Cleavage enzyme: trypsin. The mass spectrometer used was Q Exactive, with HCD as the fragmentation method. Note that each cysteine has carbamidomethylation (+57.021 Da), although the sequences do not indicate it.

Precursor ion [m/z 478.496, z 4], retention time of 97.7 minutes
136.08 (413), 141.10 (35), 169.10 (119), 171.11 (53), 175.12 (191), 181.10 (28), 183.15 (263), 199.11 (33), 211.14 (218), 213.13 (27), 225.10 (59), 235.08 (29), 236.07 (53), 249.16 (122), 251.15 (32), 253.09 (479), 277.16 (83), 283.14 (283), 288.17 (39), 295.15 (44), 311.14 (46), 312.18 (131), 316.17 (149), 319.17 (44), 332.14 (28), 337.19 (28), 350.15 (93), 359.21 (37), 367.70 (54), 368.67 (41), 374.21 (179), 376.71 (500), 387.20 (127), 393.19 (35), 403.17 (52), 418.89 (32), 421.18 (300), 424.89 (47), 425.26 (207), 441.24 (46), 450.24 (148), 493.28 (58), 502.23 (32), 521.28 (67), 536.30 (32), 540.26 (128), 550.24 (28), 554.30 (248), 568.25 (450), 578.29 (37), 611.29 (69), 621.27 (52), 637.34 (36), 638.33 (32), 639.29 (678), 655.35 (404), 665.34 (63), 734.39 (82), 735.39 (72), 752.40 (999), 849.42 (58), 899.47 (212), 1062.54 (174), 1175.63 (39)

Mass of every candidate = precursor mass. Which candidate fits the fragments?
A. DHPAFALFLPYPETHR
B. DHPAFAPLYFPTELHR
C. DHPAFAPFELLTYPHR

DHPAFAPLYFPTELHR, listed as B. Per candidate, the matched b and y ions number 10 for A, 21 for B and 11 for C.

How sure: 0.99
Peak assignments: 752.40 y6+; 639.29 b6+; 376.71 y6++; 253.09 b2+; 568.25 b5+; 136.08 Imm-Y; 655.35 y5+; 421.18 b4+; 183.15 int. PL-CO; 554.30 y4+; 211.14 int. PL; 899.47 y7+; 425.26 y3+; 175.12 y1+; 374.21 int. PLY; 1062.54 y8+; 316.17 int. PAF; 450.24 y7++; 312.18 y2+; 540.26 a5+; 387.20 int. PAFA; 249.16 int. LY-CO; 169.10 int. PA; 350.15 b3+; 277.16 int. LY; 734.39 y6-H2O+; 735.39 y6-NH3+; 611.29 a6+; 521.28 y13+++; 225.10 a2+; 849.42 b8+; 367.70 y6-H2O++; 171.11 int. PT-CO; 403.17 b4-H2O+; 621.27 b6-H2O+; 424.89 y10+++; 311.14 b6-H2O++; 441.24 y7-H2O++; 295.15 y2-NH3+; 319.17 y5-H2O++; 368.67 b7++; 1175.63 y9+; 578.29 int. PTELH; 637.34 y5-H2O+; 393.19 a4+; 141.10 int. PA-CO; 199.11 int. PT; 251.15 int. LH; 536.30 y4-H2O+; 235.08 b2-H2O+; 181.10 int. PT-H2O; 332.14 b3-H2O+; 550.24 b5-H2O+; 213.13 y3++